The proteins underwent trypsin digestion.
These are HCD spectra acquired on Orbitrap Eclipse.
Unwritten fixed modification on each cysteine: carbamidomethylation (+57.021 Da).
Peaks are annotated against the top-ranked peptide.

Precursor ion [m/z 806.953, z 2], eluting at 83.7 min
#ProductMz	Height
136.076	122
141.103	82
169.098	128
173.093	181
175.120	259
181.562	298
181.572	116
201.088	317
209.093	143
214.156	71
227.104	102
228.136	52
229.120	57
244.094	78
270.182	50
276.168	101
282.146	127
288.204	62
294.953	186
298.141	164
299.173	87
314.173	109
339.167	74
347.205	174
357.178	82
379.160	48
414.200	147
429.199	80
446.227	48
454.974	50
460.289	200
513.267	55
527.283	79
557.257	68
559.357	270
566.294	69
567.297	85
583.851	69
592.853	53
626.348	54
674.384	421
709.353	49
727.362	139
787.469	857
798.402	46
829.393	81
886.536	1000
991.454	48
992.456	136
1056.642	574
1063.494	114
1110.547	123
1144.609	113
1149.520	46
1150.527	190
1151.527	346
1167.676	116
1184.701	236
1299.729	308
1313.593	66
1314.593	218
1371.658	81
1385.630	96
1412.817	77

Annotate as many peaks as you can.
175.120	y_1
276.168	y_2
347.205	y_3
460.289	y_4
559.357	y_5
674.384	y_6
787.469	y_7
886.536	y_8
1056.642	y_9
1184.701	y_10
592.853	y_10^2
1299.729	y_11
1412.817	y_12
201.088	b_2
314.173	b_3
429.199	b_4
557.257	b_5
727.362	b_6
1167.676	y_10-NH3
583.851	y_10-H2O^2
709.353	b_6-H2O
173.093	a_2
229.120	int. LD
244.094	int. DQ
270.182	int. K[Acetyl]V
299.173	int. QK[Acetyl]
357.178	int. LDQ
414.200	int. DQK[Acetyl]
513.267	int. DQK[Acetyl]V
527.283	int. LDQK[Acetyl]

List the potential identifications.
- AELDQK[Acetyl]VLDVLATR	0.99